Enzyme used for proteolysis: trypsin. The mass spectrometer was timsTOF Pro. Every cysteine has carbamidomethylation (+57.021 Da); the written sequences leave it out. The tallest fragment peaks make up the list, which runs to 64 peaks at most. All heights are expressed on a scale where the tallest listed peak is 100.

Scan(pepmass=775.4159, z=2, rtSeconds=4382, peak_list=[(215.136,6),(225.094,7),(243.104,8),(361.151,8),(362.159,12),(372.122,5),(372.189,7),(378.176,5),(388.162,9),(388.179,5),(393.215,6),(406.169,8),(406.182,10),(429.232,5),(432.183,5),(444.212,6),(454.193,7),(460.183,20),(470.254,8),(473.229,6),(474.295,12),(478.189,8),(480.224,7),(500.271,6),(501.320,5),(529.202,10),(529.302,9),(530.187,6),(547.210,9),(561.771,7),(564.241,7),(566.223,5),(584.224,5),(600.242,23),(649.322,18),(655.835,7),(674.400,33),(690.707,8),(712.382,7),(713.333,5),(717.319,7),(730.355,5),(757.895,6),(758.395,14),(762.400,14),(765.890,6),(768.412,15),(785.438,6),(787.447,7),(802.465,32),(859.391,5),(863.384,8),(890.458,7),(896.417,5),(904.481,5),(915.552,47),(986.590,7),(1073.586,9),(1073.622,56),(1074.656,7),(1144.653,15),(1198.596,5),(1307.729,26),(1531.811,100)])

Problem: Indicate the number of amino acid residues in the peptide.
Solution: Residues: 14.

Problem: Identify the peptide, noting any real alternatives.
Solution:
#1 QNYASALQSLDIVK	99%

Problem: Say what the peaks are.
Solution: 225.094: b2-H2O | 243.104: b2 | 378.176: a3 | 388.162: b3-H2O | 406.169: b3 | 429.232: internal SLDI | 444.212: internal QSLD | 460.183: b4-NH3 | 474.295: y4 | 547.210: b5-NH3 | 564.241: b5 | 674.400: y6 | 730.355: b7-H2O | 785.438: y7-NH3 | 802.465: y7 | 859.391: b8-NH3 | 915.552: y8 | 986.590: y9 | 1073.622: y10 | 1144.653: y11 | 1307.729: y12